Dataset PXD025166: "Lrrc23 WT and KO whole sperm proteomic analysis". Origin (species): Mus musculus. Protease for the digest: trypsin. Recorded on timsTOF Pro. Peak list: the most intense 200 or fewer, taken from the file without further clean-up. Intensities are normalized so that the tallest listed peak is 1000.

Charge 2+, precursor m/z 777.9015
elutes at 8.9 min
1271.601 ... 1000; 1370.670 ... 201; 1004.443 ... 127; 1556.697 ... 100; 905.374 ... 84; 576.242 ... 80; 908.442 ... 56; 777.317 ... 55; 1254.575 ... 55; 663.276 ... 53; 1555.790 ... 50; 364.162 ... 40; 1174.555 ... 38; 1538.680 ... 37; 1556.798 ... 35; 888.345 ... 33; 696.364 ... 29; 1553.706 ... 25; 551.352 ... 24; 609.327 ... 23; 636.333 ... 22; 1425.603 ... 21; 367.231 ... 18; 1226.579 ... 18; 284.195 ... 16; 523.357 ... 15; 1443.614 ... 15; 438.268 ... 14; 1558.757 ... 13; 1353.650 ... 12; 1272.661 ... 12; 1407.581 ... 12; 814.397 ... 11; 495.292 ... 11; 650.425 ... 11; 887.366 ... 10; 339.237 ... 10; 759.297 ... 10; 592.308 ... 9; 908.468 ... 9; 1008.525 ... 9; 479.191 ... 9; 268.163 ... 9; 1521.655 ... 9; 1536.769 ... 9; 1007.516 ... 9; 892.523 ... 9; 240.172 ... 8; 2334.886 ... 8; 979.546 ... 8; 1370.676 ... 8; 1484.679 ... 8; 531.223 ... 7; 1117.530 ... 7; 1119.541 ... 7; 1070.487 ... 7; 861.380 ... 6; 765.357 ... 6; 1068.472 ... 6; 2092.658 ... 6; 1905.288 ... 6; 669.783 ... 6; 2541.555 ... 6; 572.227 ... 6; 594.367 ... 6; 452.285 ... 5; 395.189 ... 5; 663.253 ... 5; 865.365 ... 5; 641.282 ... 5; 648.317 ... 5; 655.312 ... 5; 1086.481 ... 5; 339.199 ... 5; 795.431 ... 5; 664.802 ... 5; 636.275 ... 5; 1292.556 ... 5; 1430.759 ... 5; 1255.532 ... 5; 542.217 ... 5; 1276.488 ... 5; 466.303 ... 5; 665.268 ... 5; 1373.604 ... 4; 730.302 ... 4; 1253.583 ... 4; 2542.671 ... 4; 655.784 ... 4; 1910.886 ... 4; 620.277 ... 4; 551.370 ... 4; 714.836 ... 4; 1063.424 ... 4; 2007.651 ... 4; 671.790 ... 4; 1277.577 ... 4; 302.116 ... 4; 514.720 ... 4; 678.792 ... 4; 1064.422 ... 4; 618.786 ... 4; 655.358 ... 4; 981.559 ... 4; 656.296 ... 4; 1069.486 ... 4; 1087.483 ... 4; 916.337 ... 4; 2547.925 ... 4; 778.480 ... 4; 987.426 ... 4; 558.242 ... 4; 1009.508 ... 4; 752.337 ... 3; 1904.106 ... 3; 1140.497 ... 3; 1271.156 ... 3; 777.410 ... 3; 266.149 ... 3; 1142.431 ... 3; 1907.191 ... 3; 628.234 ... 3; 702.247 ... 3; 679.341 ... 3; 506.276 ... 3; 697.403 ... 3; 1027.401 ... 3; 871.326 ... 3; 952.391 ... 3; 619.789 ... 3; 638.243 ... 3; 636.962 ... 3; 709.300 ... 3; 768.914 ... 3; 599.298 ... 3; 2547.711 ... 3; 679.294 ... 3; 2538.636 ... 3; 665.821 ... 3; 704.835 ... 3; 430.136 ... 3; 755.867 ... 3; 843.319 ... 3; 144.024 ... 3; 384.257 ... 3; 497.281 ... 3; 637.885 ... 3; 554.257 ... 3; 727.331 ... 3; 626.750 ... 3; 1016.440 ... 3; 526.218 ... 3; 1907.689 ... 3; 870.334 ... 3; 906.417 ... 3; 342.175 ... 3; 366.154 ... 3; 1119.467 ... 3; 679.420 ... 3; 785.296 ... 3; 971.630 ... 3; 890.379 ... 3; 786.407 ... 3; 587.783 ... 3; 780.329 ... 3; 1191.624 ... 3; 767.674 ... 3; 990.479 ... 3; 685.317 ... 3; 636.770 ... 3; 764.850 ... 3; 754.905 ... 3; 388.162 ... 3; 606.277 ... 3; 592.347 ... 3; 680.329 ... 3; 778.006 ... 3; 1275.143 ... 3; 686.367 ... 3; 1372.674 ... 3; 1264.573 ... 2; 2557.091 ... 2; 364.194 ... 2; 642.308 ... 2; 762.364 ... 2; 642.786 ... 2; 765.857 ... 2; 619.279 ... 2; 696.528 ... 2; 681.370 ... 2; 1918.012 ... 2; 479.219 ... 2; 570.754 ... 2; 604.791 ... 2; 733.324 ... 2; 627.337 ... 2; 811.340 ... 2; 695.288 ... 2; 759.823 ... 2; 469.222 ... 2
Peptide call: AIVPGIVQNSPD[+57.0215]C[+57.0215]K, speculative, 35% or AIVPGIVQNSPDC[+57.0215]K[+57.0215], speculative, 35%
Observed mass: 1553.788 Da
Annotation (best match): 268.163 is PGI internal, 284.195 is b3, 342.175 is VQN internal, 367.231 is IVPG internal, 430.136 is PD[+57.0215]C[+57.0215] internal, 438.268 is b5, 479.191 is y3, 495.292 is PGIVQ internal, 523.357 is a6, 551.352 is b6, 576.242 is y4, 587.783 is y10 2+, 650.425 is b7, 663.276 is y5, 759.297 is y6-H2O, 887.366 is y7-H2O, 888.345 is y7-NH3, 892.523 is b9, 905.374 is y7, 979.546 is b10, 987.426 is y8-NH3, 1004.443 is y8, 1117.530 is y9, 1174.555 is y10, 1253.583 is y11-H2O, 1254.575 is y11-NH3, 1271.601 is y11, 1353.650 is y12-NH3, 1370.670 is y12